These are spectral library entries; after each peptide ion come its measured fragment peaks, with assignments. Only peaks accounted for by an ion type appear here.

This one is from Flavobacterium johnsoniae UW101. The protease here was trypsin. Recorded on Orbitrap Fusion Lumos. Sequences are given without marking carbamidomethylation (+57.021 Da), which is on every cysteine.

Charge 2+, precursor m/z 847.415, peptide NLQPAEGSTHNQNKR
141.101 (1)(int. PA-CO)  169.096 (2)(int. PA)  175.117 (8)(y1)  200.138 (27)(a2)  201.086 (1)(int. AE)
228.133 (16)(b2)  242.148 (1)(int. LQ)  280.128 (2)(int. PAE-H2O)  297.154 (2)(int. QPA)  298.138 (4)(int. PAE)
303.212 (1)(y2)  338.180 (3)(b3-H2O)  339.164 (5)(b3-NH3)  356.190 (18)(b3)  417.254 (3)(y3)
521.259 (5)(y9^2)  545.311 (3)(y4)  576.774 (2)(y10-H2O^2)  585.781 (5)(y10^2)  621.299 (3)(y11^2)
642.327 (1)(y5-NH3)  659.353 (8)(y5)  660.816 (3)(y12-H2O^2)  661.313 (4)(y12-NH3^2)  669.824 (37)(y12^2)
724.848 (13)(y13-H2O^2)  725.342 (21)(y13-NH3^2)  733.857 (2)(y13^2)  790.394 (2)(y14^2)  796.410 (7)(y6)
838.899 (3)(precursor-NH3^2)  897.458 (7)(y7)  967.470 (2)(y8-NH3)  984.491 (6)(y8)  1024.491 (2)(y9-NH3)
1041.509 (25)(y9)  1152.541 (2)(y10-H2O)  1170.551 (10)(y10)  1241.586 (9)(y11)  1320.631 (3)(y12-H2O)
1321.616 (11)(y12-NH3)  1338.639 (100)(y12)  1449.676 (3)(y13-NH3)  1466.698 (3)(y13)
Certainty: 99%

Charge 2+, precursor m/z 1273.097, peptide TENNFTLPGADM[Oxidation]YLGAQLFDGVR
175.118 (10)(y1)  229.092 (13)(int. NN)  231.096 (9)(b2)  331.207 (69)(y3)  341.144 (6)(int. PGAD)
345.138 (4)(b3)  376.159 (8)(int. NNF)  446.234 (6)(y4)  477.207 (4)(int. NNFT)  588.238 (6)(b5-H2O)
589.225 (4)(b5-NH3)  593.302 (6)(y5)  606.249 (11)(b5)  689.285 (5)(b6-H2O)  690.274 (5)(b6-NH3)
706.385 (9)(y6)  802.369 (6)(b7-H2O)  803.358 (5)(b7-NH3)  820.380 (4)(b7)  831.414 (4)(y16-CH4SO^2)
834.442 (7)(y7)  863.413 (10)(y16^2)  905.478 (6)(y8)  962.500 (31)(y9)  1075.583 (12)(y10)
1238.644 (9)(y11)  1321.682 (22)(y12-CH4SO)  1385.677 (5)(y12)  1436.705 (11)(y13-CH4SO)  1507.741 (4)(y14-CH4SO)
1564.763 (6)(y15-CH4SO)  1661.816 (100)(y16-CH4SO)  1725.814 (28)(y16)  1774.899 (6)(y17-CH4SO)  1875.941 (7)(y18-CH4SO)
Certainty: 98%